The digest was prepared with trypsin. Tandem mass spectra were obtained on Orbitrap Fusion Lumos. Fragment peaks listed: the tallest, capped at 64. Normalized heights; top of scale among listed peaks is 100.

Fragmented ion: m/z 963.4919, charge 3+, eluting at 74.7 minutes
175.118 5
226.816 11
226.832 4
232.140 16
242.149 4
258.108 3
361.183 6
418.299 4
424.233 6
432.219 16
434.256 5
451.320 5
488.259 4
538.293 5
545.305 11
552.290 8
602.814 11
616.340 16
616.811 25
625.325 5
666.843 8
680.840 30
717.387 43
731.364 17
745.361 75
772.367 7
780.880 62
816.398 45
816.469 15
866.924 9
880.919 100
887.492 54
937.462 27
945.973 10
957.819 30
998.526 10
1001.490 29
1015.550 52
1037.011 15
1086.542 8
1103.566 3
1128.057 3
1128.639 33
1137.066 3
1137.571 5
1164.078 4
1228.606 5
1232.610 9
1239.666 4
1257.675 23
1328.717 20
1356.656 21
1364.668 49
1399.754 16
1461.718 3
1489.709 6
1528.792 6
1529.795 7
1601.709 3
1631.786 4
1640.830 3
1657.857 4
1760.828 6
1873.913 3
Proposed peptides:
* (+304.21)-ERQEQQEQEAAELQAVTAIAEGR (near certain, 99%)
Backbone bonds with an ion: 20 of 22; Residues whose order the peaks leave open: R2-E4
Peak labels: 880.919: b12²⁺ | 745.361: b9²⁺ | 780.880: b10²⁺ | 887.492: y9 | 1015.550: y10 | 816.398: b11²⁺ | 717.387: y7 | 1128.639: y11 | 680.840: b8²⁺ | 957.819: prec-NH3³⁺ | 1001.490: b14²⁺ | 937.462: b13²⁺ | 616.811: b7²⁺ | 1257.675: y12 | 1328.717: y13 | 432.219: y4 | 1399.754: y14 | 616.340: y6 | 232.140: y2 | 1037.011: b15²⁺ | 545.305: y5 | 998.526: y10-NH3 | 1232.610: b7 | 552.290: b6²⁺ | 1086.542: b16²⁺ | 772.367: b10-NH3²⁺ | 1529.795: y15 isotope | 1760.828: b12 | 424.233: b4²⁺ | 361.183: y3 | 1528.792: y15 | 1489.709: b9 | 434.256: b1 | 1137.571: b17²⁺ isotope | 175.118: y1 | 488.259: b5²⁺ | 1239.666: y12-H2O | 242.149: internal LQ | 1631.786: b11 | 1164.078: b18-NH3²⁺ | 1128.057: b17-H2O²⁺ | 1137.066: b17²⁺ | 258.108: internal QE | 1873.913: b13 | 1461.718: a9 | 1103.566: b6